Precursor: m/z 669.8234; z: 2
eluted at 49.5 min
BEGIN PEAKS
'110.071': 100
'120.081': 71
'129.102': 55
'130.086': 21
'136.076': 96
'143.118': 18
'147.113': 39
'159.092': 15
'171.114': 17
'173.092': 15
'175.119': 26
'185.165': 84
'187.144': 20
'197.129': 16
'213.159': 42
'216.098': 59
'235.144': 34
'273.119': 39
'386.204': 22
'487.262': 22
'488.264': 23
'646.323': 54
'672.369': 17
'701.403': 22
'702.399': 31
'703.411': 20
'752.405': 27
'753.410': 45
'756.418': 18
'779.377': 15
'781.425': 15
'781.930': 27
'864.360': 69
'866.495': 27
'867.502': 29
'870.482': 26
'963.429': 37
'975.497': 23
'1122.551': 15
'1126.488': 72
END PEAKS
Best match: LVYVCDPVMGDK [probable, 90%]
PTMs: none
Elemental formula: C59H95N13O18S2
Theoretical neutral mass: 1337.6359 Da
Error: -2.8 ppm
Explained intensity: 40%
Order not fixed by the main ion series: L1-V2, C5-D6, P7-D11
Assignments: 147.113 = y1, 646.323 = y6, 864.360 = y8, 963.429 = y9, 1126.488 = y10, 213.159 = b2, 129.102 = y1-H2O, 130.086 = y1-NH3, 185.165 = a2, 136.076 = imm(Y)

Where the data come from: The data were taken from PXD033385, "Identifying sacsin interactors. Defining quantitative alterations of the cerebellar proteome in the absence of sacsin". The study covers Homo sapiens and Mus musculus. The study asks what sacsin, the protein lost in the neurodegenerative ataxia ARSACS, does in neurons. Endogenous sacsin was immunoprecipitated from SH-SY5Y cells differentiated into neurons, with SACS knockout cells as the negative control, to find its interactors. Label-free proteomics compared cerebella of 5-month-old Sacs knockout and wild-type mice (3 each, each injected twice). Conditions of this sample: strain: C57BL/6; material: cerebellum; genotype: Sacs knockout; extract: whole tissue lysate (8 M urea); method: Orbitrap Exploris 480. The digestion used trypsin. How were the ions fragmented? By HCD.